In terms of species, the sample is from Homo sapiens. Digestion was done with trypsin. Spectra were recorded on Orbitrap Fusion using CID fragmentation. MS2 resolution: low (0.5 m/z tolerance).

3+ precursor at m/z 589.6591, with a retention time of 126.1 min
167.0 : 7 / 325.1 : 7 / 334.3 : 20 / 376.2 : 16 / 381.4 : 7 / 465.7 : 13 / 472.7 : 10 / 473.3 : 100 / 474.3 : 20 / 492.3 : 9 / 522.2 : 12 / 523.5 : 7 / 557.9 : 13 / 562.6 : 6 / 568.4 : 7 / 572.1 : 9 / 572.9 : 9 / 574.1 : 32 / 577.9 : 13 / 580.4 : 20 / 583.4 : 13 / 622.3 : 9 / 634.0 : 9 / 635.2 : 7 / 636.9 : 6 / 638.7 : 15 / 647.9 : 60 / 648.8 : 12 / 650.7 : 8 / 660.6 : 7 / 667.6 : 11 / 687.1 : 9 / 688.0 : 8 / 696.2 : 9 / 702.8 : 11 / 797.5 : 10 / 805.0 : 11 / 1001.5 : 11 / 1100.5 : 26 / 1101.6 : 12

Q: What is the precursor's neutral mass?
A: Multiplying (m/z − 1.00728) by 3 gives a neutral mass of 1765.955 Da.

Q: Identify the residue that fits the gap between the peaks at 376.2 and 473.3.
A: gap=97.1; residue=proline (P); residue mass=97.1

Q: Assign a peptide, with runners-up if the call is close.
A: [TMT6plex]-FDASFFGVH[Carbamidomethyl]PK[TMT6plex]
ID confidence: probable

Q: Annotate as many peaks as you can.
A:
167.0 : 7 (n/a) / 325.1 : 7 (n/a) / 334.3 : 20 (y3^2+) / 376.2 : 16 (y1) / 381.4 : 7 (n/a) / 465.7 : 13 (n/a) / 472.7 : 10 (b6^2+) / 473.3 : 100 (y2) / 474.3 : 20 (n/a) / 492.3 : 9 (b2) / 522.2 : 12 (n/a) / 523.5 : 7 (n/a) / 557.9 : 13 (n/a) / 562.6 : 6 (n/a) / 568.4 : 7 (n/a) / 572.1 : 9 (n/a) / 572.9 : 9 (n/a) / 574.1 : 32 (n/a) / 577.9 : 13 (n/a) / 580.4 : 20 (n/a) / 583.4 : 13 (n/a) / 622.3 : 9 (n/a) / 634.0 : 9 (n/a) / 635.2 : 7 (n/a) / 636.9 : 6 (n/a) / 638.7 : 15 (y9^2+ or b9-H2O^2+) / 647.9 : 60 (b9^2+) / 648.8 : 12 (n/a) / 650.7 : 8 (n/a) / 660.6 : 7 (n/a) / 667.6 : 11 (y3) / 687.1 : 9 (n/a) / 688.0 : 8 (n/a) / 696.2 : 9 (y10^2+) / 702.8 : 11 (n/a) / 797.5 : 10 (b5) / 805.0 : 11 (n/a) / 1001.5 : 11 (b7) / 1100.5 : 26 (b8) / 1101.6 : 12 (b8 isotope)

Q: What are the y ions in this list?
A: y1, y2, y3 and y10.